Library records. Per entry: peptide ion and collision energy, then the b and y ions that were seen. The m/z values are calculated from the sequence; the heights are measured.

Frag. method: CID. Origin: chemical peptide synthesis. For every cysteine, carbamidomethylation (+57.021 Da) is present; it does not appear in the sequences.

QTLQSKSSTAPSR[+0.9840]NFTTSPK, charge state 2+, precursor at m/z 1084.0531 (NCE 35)
<peaks>
[331.198,60] <y3>
[432.245,40] <y4>
[471.256,60] <b4>
[533.293,80] <y5>
[558.288,40] <b5>
[680.361,60] <y6>
[686.383,70] <b6>
[687.355,20] <b13++>
[741.365,20] <y14++>
[773.415,30] <b7>
[794.404,380] <y7>
[848.929,10] <y16++>
[860.447,40] <b8>
[868.434,10] <b16++>
[912.958,50] <y17++>
[918.958,30] <b17++>
[951.489,20] <y8>
[961.495,150] <b9>
[962.474,90] <b18++>
[969.500,150] <y18++>
[1011.000,40] <b19++>
[1020.024,100] <y19++>
[1032.532,460] <b10>
[1038.521,60] <y9>
[1129.585,20] <b11>
[1135.574,999] <y10>
[1206.611,250] <y11>
[1216.617,20] <b12>
[1307.659,120] <y12>
[1394.691,170] <y13>
[1481.723,450] <y14>
[1487.745,10] <b14>
[1609.818,20] <y15>
[1696.850,60] <y16>
[1735.861,20] <b16>
[1824.909,20] <y17>
</peaks>

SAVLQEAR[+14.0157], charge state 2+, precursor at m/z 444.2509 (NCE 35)
<peaks>
[159.076,170] <b2>
[189.135,60] <y1>
[258.145,470] <b3>
[259.140,50] <y4++>
[260.172,160] <y2>
[315.682,60] <y5++>
[365.216,819] <y6++>
[371.229,420] <b4>
[389.214,330] <y3>
[400.735,30] <y7++>
[499.287,160] <b5>
[517.273,809] <y4>
[628.330,110] <b6>
[630.357,999] <y5>
[699.367,50] <b7>
[729.425,390] <y6>
</peaks>

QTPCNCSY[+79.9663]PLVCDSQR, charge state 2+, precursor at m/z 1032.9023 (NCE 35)
<peaks>
[390.210,50] <y3>
[505.237,50] <y4>
[601.240,10] <b5>
[665.267,400] <y5>
[764.336,80] <y6>
[789.807,40] <y12++>
[869.823,20] <y13++>
[918.349,999] <y14++>
[968.873,20] <y15++>
[974.472,769] <y8>
[1091.332,60] <b8>
[1217.502,70] <y9>
[1304.534,80] <y10>
[1400.537,20] <b11>
[1464.565,20] <y11>
[1578.608,20] <y12>
</peaks>

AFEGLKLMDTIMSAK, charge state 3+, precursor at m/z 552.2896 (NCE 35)
<peaks>
[219.113,110] <b2>
[305.182,10] <y3>
[348.155,30] <b3>
[436.222,90] <y4>
[445.744,10] <b8++>
[448.714,20] <y8++>
[503.257,20] <b9++>
[505.256,20] <y9++>
[518.261,30] <b5>
[569.304,40] <y10++>
[610.323,30] <b11++>
[625.846,20] <y11++>
[646.356,30] <b6>
[650.354,40] <y6>
[654.357,360] <y12++>
[675.843,40] <b12++>
[718.878,999] <y13++>
[754.878,10] <b14++>
[759.440,20] <b7>
[765.381,70] <y7>
[792.412,30] <y14++>
[890.480,10] <b8>
</peaks>

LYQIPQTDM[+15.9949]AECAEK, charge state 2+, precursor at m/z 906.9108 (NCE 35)
<peaks>
[277.155,20] <b2>
[405.213,220] <b3>
[507.223,20] <y4>
[518.297,130] <b4>
[648.266,130] <y11++>
[704.808,50] <y12++>
[707.303,10] <y6>
[743.409,10] <b6>
[768.837,60] <y13++>
[844.456,20] <b7>
[850.369,10] <y14++>
[854.338,20] <y7>
[969.365,20] <y8>
[1070.413,30] <y9>
[1295.524,999] <y11>
[1306.598,20] <b11>
[1408.608,70] <y12>
[1666.709,10] <b14>
</peaks>

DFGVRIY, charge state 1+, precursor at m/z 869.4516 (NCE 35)
<peaks>
[320.124,10] <b3>
[419.193,10] <b4>
[575.294,110] <b5>
[607.356,20] <y5>
[688.378,90] <b6>
[754.425,999] <y6>
</peaks>

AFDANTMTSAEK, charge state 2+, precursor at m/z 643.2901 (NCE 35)
<peaks>
[219.113,214] <b2>
[276.155,48] <y2>
[334.140,357] <b3>
[347.193,71] <y3>
[405.177,190] <b4>
[434.225,285] <y4>
[519.220,143] <b5>
[534.237,71] <y10++>
[535.272,404] <y5>
[607.772,95] <y11++>
[620.267,190] <b6>
[666.313,404] <y6>
[751.308,71] <b7>
[767.360,500] <y7>
[852.356,71] <b8>
[881.403,642] <y8>
[939.388,48] <b9>
[952.440,333] <y9>
[1010.425,24] <b10>
[1067.467,999] <y10>
[1139.467,119] <b11>
</peaks>

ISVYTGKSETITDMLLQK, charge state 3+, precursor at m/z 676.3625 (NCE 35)
<peaks>
[201.123,48] <b2>
[251.173,32] <y4++>
[275.171,79] <y2>
[300.192,79] <b3>
[374.207,48] <y6++>
[375.213,48] <b7++>
[388.255,206] <y3>
[418.729,111] <b8++>
[424.731,222] <y7++>
[463.255,159] <b4>
[481.273,95] <y8++>
[483.251,159] <b9++>
[501.340,174] <y4>
[531.797,143] <y9++>
[533.774,174] <b10++>
[564.303,206] <b5>
[590.316,349] <b11++>
[621.324,143] <b6>
[632.380,650] <y5>
[639.834,380] <y11++>
[640.840,761] <b12++>
[698.354,333] <b13++>
[703.882,95] <y12++>
[732.392,317] <y13++>
[747.407,380] <y6>
[749.419,174] <b7>
[763.874,206] <b14++>
[782.916,602] <y14++>
[820.416,143] <b15++>
[836.451,254] <b8>
[848.455,856] <y7>
[864.448,904] <y15++>
[876.958,254] <b16++>
[913.982,999] <y16++>
[940.987,793] <b17++>
[957.498,396] <y17++>
[961.539,95] <y8>
[965.494,285] <b9>
[1062.586,79] <y9>
[1066.542,143] <b10>
[1179.626,95] <b11>
</peaks>

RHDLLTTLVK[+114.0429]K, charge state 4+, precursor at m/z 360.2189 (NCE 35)
<peaks>
[130.422,40] <y2+++>
[147.113,170] <y1>
[174.764,50] <b4+++>
[201.139,110] <y4+++>
[205.101,549] <b3++>
[244.663,70] <y3++>
[246.142,20] <b6+++>
[261.643,999] <b4++>
[268.504,10] <y6+++>
[279.824,20] <b7+++>
[294.167,200] <b2>
[301.205,60] <y4++>
[306.199,60] <y7+++>
[318.185,539] <b5++>
[343.894,70] <y8+++>
[350.542,50] <b9+++>
[351.729,120] <y5++>
[368.709,250] <b6++>
[382.236,60] <y9+++>
[389.251,260] <y2>
[402.253,340] <y6++>
[409.194,669] <b3>
[419.233,430] <b7++>
[427.922,70] <y10+++>
[431.254,519] <b10+++>
[458.795,500] <y7++>
[475.775,160] <b8++>
[488.319,480] <y3>
[515.337,130] <y8++>
[522.278,490] <b4>
[525.309,80] <b9++>
[572.850,20] <y9++>
[601.403,160] <y4>
[635.362,190] <b5>
[646.378,50] <b10++>
[702.451,120] <y5>
[736.410,50] <b6>
[803.499,40] <y6>
[837.458,10] <b7>
</peaks>